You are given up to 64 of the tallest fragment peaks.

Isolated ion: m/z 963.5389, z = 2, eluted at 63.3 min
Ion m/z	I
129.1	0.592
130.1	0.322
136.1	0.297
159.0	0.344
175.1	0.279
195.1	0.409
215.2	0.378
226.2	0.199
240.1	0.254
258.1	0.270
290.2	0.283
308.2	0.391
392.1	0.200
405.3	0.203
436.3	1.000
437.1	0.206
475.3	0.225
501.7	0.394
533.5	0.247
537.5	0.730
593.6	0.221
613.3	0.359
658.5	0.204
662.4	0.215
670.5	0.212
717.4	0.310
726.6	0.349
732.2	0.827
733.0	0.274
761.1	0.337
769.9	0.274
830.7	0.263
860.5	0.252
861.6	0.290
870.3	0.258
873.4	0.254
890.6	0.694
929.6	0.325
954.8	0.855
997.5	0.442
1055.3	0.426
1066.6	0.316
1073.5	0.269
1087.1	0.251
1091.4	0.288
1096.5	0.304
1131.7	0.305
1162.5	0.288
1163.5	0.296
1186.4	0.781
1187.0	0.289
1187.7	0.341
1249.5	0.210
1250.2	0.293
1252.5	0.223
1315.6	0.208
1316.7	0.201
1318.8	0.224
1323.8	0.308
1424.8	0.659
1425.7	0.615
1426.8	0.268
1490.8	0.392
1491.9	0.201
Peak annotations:
ion	m/z
y1-H2O	129.1
imm W	159.0
b2	195.1
y2-NH3	258.1
b3-H2O	290.2
b3	308.2
b4	436.3
b4 13C	437.1
y4	475.3
b7	717.4
b13²⁺	726.6
b14²⁺	769.9
y7	860.5
b16²⁺	890.6
b9	929.6
p-H2O²⁺	954.8
y8	997.5
b10	1066.6
y9	1096.5
b12	1323.8
y13	1490.8
y13 13C	1491.9
Sequences that fit:
  HGLQPALLVHWAQSLQK (0.99)
Modifications: none; Molecular formula: C89H140N26O22; Theoretical neutral mass: 1925.0636 Da; Mass error: -0.2 ppm; Intensity explained: 39%; Backbone bonds with an ion: 11 of 16; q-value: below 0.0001; Taxon: Mus musculus; Observed mass: 1925.063 Da; Stretches of unproven order: H1-G2, P5-L7, W11-A12, L15-Q16

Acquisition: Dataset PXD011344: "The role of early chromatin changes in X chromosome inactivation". The origin of the sample is Mus musculus. Sample conditions: strain: TX1072 female embryonic stem cell line or derived clone; material: embryonic stem cell nuclear extract; extract: anti-FLAG immunoprecipitation, on-bead digest. Proteins were cut into peptides with trypsin. The fragmentation method was HCD, and the measurements were made on Orbitrap Fusion. Fragment m/z values are accurate only to about 0.5.